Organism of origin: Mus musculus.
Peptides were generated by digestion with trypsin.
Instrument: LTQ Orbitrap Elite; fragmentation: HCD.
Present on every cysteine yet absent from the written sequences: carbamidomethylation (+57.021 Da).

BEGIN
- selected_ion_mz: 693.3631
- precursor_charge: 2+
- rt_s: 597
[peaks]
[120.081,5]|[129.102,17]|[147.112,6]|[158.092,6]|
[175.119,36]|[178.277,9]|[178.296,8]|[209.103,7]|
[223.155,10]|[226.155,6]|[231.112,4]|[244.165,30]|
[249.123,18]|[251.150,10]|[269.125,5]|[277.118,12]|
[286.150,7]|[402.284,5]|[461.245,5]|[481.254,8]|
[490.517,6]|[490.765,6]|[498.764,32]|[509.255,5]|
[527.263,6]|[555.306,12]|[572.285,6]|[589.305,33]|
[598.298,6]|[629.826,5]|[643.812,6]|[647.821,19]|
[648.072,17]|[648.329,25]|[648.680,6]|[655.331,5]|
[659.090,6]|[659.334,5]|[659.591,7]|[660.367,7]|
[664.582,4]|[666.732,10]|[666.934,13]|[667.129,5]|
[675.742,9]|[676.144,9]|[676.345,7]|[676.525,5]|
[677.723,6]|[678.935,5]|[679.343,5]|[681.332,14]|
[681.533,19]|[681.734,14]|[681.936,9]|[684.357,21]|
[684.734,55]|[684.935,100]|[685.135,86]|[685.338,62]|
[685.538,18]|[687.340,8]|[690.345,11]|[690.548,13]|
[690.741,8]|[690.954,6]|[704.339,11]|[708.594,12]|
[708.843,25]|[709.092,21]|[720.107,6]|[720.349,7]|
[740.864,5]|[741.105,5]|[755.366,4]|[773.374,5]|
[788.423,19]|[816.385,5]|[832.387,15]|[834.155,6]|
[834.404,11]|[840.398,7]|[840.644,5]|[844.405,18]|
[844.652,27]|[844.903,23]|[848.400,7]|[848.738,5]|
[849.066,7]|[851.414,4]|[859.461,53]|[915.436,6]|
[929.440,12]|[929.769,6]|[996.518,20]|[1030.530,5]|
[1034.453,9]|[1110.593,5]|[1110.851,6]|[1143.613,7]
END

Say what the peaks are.
859.461 [y7], 175.119 [y1], 498.764 [y8 2+], 684.357 [precursor-H2O 2+], 996.518 [y8], 788.423 [y6], 249.123 [a2], 277.118 [b2], 555.306 [y9 2+], 660.367 [y5], 158.092 [y1-NH3], 527.263 [b4], 598.298 [b5], 402.284 [y3], 120.081 [immonium F], 509.255 [b4-H2O]

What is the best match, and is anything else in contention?
EFLHAQEEVKR [0.99]